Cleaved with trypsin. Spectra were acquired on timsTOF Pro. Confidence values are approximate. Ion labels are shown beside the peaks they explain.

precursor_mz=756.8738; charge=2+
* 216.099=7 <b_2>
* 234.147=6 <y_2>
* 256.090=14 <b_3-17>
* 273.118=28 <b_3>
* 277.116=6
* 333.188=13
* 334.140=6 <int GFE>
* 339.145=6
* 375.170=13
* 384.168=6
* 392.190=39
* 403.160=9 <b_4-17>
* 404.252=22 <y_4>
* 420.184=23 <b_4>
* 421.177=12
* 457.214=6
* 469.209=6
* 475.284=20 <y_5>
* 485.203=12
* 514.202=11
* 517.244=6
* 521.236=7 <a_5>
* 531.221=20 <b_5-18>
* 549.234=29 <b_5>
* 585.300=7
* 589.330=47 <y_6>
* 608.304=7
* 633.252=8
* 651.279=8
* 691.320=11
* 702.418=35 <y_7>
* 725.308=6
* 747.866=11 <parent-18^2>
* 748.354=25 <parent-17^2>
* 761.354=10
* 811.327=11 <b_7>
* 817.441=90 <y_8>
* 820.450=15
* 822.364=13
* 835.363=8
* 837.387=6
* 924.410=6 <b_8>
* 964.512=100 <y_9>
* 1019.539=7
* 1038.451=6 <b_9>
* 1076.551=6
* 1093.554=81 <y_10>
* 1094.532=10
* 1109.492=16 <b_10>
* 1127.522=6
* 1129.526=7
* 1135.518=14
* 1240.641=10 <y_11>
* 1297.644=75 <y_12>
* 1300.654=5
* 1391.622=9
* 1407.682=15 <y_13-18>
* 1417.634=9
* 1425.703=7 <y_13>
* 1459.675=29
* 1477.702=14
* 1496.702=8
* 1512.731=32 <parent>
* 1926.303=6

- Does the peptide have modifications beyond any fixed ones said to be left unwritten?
  No, there is none to report.

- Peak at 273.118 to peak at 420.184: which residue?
  The residue mass of phenylalanine (F) is 147.068, which matches the gap of 147.066.

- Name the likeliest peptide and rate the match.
  SQGFEFDLNAAVSK
Estimated confidence: high